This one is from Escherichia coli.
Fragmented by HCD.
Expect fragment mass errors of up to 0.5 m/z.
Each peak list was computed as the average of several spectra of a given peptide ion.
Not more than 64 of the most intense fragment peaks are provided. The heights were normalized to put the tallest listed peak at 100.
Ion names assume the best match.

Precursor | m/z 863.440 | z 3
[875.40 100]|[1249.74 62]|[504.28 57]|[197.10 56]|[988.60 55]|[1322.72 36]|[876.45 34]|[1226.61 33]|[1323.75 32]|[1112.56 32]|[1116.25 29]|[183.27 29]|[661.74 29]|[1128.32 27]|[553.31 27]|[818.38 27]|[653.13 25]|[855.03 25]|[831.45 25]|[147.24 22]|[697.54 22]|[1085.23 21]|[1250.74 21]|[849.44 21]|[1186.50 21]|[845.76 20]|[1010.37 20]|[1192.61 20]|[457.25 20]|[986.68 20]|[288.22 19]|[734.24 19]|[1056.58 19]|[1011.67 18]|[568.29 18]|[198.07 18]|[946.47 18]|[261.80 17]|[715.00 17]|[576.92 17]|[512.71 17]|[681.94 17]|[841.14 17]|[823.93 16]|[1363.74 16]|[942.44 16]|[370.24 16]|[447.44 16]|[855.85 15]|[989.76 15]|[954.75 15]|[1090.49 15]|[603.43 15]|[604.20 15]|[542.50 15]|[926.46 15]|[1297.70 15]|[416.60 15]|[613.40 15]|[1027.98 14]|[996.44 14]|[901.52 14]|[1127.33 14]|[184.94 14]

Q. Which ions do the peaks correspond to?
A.
mz,ion
504.28,y6+
603.43,y7+ +V
818.38,y9+ +NT
875.40,y10+ +G
988.60,y11+ +L
568.29,y12++ +F
1192.61,y13+ +G
1249.74,y14+ +G
681.94,y15++ +L
823.93,y19++
288.22,b3+ +GDD
942.44,b10+
1056.58,b12+ +GG
1226.61,b14+ +AV
876.45,y10+ 13C
989.76,y11+ 13C
1250.74,y14+ 13C

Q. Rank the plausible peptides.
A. GDDSNVIGAIGGAVLGGFLGNTVGGGTGR, probability 99%